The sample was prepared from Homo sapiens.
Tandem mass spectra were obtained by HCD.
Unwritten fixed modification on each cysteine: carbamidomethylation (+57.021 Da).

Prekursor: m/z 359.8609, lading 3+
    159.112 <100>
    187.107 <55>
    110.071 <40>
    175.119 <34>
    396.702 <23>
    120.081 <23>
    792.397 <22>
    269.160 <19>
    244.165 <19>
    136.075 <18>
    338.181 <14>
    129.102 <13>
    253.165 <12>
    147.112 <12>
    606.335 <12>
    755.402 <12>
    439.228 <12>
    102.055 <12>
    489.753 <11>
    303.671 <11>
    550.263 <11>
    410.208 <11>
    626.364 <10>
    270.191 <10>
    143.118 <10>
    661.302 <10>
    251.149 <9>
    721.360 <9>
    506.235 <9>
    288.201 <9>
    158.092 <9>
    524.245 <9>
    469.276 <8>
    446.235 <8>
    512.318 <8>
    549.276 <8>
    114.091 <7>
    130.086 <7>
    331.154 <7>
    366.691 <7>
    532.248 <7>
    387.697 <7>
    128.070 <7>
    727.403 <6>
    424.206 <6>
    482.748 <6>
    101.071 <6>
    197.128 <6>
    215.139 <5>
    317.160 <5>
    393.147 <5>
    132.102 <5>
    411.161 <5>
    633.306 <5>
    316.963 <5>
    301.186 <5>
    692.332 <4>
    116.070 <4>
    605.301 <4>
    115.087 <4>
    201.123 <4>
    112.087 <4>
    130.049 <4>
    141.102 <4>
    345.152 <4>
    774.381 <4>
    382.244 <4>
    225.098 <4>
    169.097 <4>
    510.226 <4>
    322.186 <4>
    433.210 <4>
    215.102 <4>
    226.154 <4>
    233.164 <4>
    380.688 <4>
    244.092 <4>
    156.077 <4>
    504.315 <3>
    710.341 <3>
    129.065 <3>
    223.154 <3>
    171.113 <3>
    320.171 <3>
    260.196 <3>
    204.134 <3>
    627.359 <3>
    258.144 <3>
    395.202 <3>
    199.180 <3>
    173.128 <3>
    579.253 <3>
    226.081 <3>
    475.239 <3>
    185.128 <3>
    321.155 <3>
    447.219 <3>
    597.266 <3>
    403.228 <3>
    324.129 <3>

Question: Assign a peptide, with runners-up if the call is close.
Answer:
1. VSVADHSLHL (confident)

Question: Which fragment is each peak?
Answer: 110.071 Imm-H, 114.091 y1-H2O, 132.102 y1, 159.112 a2, 169.097 b2-H2O, 187.107 b2, 251.149 y2-H2O, 258.144 SVA internal, 269.160 y2, 303.671 y5^2+, 320.171 HSL-H2O internal, 324.129 ADH internal, 338.181 HSL internal, 382.244 y3, 387.697 y7-H2O^2+, 396.702 y7^2+, 411.161 ADHS internal, 446.235 y8^2+, 469.276 y4, 475.239 HSLH internal, 489.753 y9^2+, 606.335 y5, 721.360 y6, 774.381 y7-H2O, 792.397 y7

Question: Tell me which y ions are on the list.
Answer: y1, y2, y3, y4, y5, y6, y7, y8 and y9.

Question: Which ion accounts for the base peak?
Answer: m/z 159.112: a2, the first 2 residues (VS), charge 1+, minus CO.

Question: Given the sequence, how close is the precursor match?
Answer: The calculated value is m/z 359.8611, and the resulting error is -0.5 ppm.

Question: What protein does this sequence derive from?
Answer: Peroxiredoxin-4 (PRDX4, Q13162), residues 67 to 76.